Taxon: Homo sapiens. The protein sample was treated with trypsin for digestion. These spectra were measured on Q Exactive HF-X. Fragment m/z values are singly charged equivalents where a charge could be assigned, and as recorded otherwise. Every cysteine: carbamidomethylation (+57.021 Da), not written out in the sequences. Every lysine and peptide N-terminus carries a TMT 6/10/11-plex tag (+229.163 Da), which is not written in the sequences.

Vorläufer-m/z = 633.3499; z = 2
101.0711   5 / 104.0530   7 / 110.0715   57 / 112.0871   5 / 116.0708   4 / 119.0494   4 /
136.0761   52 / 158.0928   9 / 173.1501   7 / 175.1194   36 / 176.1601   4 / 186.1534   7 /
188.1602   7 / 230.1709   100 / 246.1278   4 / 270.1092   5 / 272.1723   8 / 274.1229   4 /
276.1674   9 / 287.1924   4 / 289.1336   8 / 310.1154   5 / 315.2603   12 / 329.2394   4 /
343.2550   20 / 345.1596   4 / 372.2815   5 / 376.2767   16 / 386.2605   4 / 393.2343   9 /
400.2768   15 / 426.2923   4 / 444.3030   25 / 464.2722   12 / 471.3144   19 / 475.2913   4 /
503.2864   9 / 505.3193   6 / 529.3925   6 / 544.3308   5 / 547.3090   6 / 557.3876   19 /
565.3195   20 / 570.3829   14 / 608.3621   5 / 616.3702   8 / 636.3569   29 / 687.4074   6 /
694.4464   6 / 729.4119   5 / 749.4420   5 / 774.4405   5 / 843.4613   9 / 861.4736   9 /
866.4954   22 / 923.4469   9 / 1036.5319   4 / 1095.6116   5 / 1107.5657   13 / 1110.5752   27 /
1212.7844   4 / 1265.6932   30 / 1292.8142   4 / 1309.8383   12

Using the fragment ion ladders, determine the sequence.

With a charge of 2+, the precursor at m/z 633.3499 amounts to 1264.685 Da as a neutral molecule.

b ions: N-terminus first, starting mass one proton (1.007):
b1 343.2550: +342.2477 = L/I with the terminal +229.16
b2 503.2864: +160.0314 = C(+57.02)
b3 616.3702: +113.0838 = L/I
b4 687.4074: +71.0372 = A
b5 774.4405: +87.0331 = S
b6 861.4736: +87.0331 = S
Subtracting water and the last b ion from MH+: 386.21 = a gap of unknown composition

So far the sequence reads LCLASS<386.21>, with masses in place of the unread parts. Leu and Ile weigh the same, so both are written L.

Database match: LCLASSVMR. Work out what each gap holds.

The gap of 386.21 is VMR, calculated 386.210.
Peptide mass: 1264.683 Da (calculated).

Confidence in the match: very strong, 99%
Explained peaks: 230.1709 is whole tag | 175.1194 is y(1) | 1265.6932 is prec | 343.2550 is b(1) | 315.2603 is a(1) | 503.2864 is b(2) | 843.4613 is b(6)-H2O | 861.4736 is b(6) | 923.4469 is y(8) | 158.0928 is y(1)-NH3 | 616.3702 is b(3) | 289.1336 is y(2)-NH3 | 104.0530 is immonium M | 687.4074 is b(4) | 774.4405 is b(5) | 112.0871 is immonium R-NH3 | 475.2913 is a(2)